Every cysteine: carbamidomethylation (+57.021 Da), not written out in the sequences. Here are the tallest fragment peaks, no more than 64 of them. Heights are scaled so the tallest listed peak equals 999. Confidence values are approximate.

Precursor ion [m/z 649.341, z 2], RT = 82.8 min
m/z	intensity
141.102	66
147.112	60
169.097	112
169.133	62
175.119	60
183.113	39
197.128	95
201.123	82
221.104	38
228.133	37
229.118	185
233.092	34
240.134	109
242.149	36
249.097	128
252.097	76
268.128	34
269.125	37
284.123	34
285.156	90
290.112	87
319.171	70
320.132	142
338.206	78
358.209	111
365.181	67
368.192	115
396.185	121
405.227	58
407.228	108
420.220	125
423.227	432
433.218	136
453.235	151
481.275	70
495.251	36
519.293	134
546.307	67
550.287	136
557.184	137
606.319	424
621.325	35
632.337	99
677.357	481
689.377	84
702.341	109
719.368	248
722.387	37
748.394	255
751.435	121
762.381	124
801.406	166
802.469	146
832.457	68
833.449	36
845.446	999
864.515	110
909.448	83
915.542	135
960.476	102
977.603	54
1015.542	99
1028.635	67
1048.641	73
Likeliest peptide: (-17.03)-QILDPAASVTGSR (confidence 99%)
Mods: cyclisation to pyroglutamate on the N-terminus
Calculated monoisotopic mass: 1296.6674 Da
Share of listed intensity explained: 53%
Bond coverage: 9 of 12
Protein: Proliferation marker protein Ki-67 (MKI67, P46013)
Organism: Homo sapiens
Observed mass: 1296.667 Da
Assignments:
141.102	66	int. PA-CO
147.112	60	none
169.097	112	int. PA
169.133	62	none
175.119	60	y1
183.113	39	int. VT-H2O
197.128	95	a2
201.123	82	int. VT
221.104	38	none
228.133	37	none
229.118	185	int. LD
233.092	34	none
240.134	109	int. PAA
242.149	36	none
249.097	128	none
252.097	76	none
268.128	34	none
269.125	37	none
284.123	34	int. DPA
285.156	90	none
290.112	87	none
319.171	70	y3
320.132	142	none
338.206	78	b3
358.209	111	none
365.181	67	none
368.192	115	none
396.185	121	none
405.227	58	none
407.228	108	none
420.220	125	y4
423.227	432	y9^2
433.218	136	none
453.235	151	b4
481.275	70	none
495.251	36	none
519.293	134	y5
546.307	67	none
550.287	136	b5
557.184	137	none
606.319	424	y6
621.325	35	b6
632.337	99	none
677.357	481	y7
689.377	84	none
702.341	109	none
719.368	248	none
722.387	37	none
748.394	255	y8
751.435	121	none
762.381	124	none
801.406	166	none
802.469	146	none
832.457	68	none
833.449	36	none
845.446	999	y9
864.515	110	none
909.448	83	none
915.542	135	none
960.476	102	y10
977.603	54	none
1015.542	99	none
1028.635	67	none
1048.641	73	none

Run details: The sample derives from Homo sapiens. Conditions of this sample: strain: NB4; material: cells; medium: RPMI-1640; method: label-free nanoLC-MS/MS, Q Exactive, Top10 HCD. The peptides come from proteins digested with trypsin. Method used for fragmentation: HCD.